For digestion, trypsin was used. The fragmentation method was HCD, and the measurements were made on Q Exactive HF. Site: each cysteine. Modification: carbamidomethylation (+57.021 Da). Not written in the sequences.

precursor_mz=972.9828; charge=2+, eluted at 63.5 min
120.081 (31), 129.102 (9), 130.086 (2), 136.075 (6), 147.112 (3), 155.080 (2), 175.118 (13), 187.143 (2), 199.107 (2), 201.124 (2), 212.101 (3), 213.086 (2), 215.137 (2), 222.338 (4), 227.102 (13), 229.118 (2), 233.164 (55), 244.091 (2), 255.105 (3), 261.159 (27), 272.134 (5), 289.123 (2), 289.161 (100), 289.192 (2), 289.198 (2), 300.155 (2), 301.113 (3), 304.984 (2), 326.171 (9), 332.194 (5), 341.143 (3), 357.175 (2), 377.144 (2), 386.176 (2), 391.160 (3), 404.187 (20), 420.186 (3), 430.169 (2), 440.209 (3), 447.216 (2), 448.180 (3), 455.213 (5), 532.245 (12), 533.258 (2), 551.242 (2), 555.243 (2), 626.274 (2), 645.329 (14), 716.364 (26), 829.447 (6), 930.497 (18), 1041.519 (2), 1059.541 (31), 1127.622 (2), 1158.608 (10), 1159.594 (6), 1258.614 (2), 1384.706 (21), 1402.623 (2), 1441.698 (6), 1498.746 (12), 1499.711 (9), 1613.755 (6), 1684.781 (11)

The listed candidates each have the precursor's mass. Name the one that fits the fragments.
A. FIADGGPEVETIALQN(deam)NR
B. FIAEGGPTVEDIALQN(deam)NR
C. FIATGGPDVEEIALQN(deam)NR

Option A.

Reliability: almost certain
Explained peaks: 289.161 y(2)+ | 233.164 a(2)+ | 1059.541 y(9)+ | 120.081 imm F | 261.159 b(2)+ | 716.364 y(6)+ | 1384.706 y(12)+ | 404.187 y(3)+ | 930.497 y(8)+ | 645.329 y(5)+ | 227.102 int PE | 175.118 y(1)+ | 532.245 y(4)+ | 1498.746 y(14)+ | 1158.608 y(10)+ | 326.171 int PEV | 829.447 y(7)+ | 1613.755 y(15)+ | 332.194 b(3)+ | 455.213 int PEVE | 272.134 y(2)-NH3+ | 212.101 int GGP | 301.113 int ADGG | 341.143 int GGPE | 1041.519 y(9)-H2O+ | 201.124 int EV-CO | 155.080 int GP | 244.091 int QN(deam) | 300.155 int IAD | 199.107 int PE-CO | 386.176 y(3)-H2O+ | 187.143 int TI-CO | 215.137 int TI | 447.216 b(4)+ | 357.175 int LQN(deam) | 229.118 int EV